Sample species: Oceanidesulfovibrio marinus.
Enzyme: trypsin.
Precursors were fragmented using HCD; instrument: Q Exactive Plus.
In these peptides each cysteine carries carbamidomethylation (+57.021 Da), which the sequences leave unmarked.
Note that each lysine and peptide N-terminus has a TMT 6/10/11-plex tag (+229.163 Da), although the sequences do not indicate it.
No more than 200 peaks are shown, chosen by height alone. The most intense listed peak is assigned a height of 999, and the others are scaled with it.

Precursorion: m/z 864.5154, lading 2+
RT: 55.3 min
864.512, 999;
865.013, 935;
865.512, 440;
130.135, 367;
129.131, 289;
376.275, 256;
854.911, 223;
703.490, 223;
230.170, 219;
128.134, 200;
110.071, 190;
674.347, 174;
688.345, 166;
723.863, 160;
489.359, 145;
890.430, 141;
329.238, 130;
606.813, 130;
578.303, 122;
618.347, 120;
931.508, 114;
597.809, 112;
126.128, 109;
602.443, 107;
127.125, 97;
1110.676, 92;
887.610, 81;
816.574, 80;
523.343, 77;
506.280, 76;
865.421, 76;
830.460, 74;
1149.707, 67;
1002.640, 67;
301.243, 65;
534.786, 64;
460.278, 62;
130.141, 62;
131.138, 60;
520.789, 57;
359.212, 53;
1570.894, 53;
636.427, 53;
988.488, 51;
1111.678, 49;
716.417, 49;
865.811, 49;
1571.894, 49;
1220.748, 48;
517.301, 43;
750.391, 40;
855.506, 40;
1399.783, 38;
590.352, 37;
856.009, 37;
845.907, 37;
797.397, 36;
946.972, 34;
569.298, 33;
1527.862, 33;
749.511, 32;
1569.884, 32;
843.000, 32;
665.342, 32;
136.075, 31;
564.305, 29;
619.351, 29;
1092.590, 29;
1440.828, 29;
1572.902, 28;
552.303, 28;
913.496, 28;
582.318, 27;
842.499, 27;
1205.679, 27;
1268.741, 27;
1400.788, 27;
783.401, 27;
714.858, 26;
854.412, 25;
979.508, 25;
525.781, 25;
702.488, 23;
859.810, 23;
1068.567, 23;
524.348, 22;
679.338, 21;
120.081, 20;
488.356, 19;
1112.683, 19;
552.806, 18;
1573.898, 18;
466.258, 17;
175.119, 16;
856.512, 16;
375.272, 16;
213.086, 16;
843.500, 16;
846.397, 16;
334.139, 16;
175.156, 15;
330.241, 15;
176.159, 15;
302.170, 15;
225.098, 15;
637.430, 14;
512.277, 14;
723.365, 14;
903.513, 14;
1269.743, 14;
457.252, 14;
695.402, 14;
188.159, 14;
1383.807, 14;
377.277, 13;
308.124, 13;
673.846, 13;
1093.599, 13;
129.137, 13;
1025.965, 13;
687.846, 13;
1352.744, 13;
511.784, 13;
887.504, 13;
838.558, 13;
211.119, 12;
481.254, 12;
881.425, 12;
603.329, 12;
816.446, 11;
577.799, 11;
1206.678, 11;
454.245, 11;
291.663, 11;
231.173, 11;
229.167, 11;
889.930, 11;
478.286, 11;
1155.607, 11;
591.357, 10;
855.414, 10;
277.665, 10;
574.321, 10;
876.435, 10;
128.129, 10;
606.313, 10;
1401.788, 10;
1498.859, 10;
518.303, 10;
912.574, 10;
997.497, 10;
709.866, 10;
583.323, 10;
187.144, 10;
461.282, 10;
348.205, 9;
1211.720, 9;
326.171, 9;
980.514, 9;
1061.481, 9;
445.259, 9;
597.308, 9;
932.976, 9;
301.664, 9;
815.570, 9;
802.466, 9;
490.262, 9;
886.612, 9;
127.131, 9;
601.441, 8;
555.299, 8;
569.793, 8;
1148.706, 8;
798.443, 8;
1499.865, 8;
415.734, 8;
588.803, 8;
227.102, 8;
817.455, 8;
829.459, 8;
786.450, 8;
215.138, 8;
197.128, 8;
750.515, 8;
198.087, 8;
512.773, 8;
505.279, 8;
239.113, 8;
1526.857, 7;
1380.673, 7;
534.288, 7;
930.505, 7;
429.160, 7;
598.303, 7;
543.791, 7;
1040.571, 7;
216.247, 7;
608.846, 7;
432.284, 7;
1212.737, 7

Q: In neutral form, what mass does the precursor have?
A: Evaluating 2 × (m/z − 1.00728) gives 1727.016 Da.

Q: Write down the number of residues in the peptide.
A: Its length is 11 residues.

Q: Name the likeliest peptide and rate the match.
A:
- VMGTPTYLLFK (prob. 0.99)

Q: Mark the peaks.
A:
120.081 F immonium
126.128 tag reporter
127.125 tag reporter
127.131 tag reporter
128.129 tag reporter
128.134 tag reporter
129.131 tag reporter
129.137 tag reporter
130.135 tag reporter
130.141 tag reporter
131.138 tag reporter
136.075 Y immonium
230.170 cleaved tag
231.173 cleaved tag M+1
301.243 a1
329.238 b1
330.241 b1 M+1
376.275 y1
377.277 y1 M+1
432.284 a2
460.278 b2
461.282 b2 M+1
517.301 b3
518.303 b3 M+1
523.343 y2
524.348 y2 M+1
590.352 a4
591.357 a4 M+1
618.347 b4
619.351 b4 M+1
636.427 y3
637.430 y3 M+1
749.511 y4
750.515 y4 M+1
798.443 b6-H2O
816.446 b6
817.455 b6 M+1
855.506 precursor-H2O++
856.009 precursor-H2O++ M+1
856.512 precursor-H2O++ M+2
864.512 precursor++
865.013 precursor++ M+1
865.512 precursor++ M+2
912.574 y5
979.508 b7
980.514 b7 M+1
1092.590 b8
1093.599 b8 M+1
1110.676 y7
1111.678 y7 M+1
1112.683 y7 M+2
1205.679 b9
1206.678 b9 M+1
1211.720 y8
1268.741 y9
1269.743 y9 M+1
1352.744 b10
1399.783 y10
1400.788 y10 M+1
1401.788 y10 M+2

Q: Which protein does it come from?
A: Thioredoxin 1 (E8L03_17320, A0ABX6NK26), residues 76 to 86 (shared; other genes: 1).